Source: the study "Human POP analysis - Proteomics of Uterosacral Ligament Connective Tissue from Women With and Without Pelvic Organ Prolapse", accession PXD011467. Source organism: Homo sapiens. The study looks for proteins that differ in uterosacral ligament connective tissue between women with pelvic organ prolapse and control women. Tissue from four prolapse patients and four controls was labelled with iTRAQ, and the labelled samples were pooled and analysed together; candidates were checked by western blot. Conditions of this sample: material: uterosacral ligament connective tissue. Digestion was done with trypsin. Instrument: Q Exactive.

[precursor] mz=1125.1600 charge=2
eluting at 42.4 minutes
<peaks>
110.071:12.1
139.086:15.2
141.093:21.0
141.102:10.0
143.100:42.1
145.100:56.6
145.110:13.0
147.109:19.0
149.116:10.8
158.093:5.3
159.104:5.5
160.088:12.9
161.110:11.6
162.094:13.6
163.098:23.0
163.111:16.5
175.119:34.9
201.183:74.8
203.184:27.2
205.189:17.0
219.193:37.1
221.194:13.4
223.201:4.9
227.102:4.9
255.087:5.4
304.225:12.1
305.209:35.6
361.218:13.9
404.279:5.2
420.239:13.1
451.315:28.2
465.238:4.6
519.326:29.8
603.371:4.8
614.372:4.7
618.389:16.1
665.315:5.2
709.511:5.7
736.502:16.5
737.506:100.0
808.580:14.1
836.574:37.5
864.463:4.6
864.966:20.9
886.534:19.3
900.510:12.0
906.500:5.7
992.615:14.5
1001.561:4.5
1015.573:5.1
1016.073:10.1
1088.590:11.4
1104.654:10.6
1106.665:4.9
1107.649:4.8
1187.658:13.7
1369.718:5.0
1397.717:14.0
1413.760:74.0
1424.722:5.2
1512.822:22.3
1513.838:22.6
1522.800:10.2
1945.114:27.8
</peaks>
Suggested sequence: (+304.21)-K(+304.21)VPQ(+0.98)VSTPTLVEVSR
Probability: 0.98
Not ruled out: nothing close
Precursor mass error: -8.8 ppm
Backbone bonds with an ion: 8 of 14
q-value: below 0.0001
Neutral mass: 2248.305 Da
Annotation: 158.093 is y1-17; 175.119 is y1; 361.218 is y3; 709.511 is a1; 737.506 is b1; 808.580 is a2; 836.574 is b2; 900.510 is y8; 1001.561 is y9; 1088.590 is y10; 1187.658 is y11; 1413.760 is y13; 1512.822 is y14; 1513.838 is y14 M+1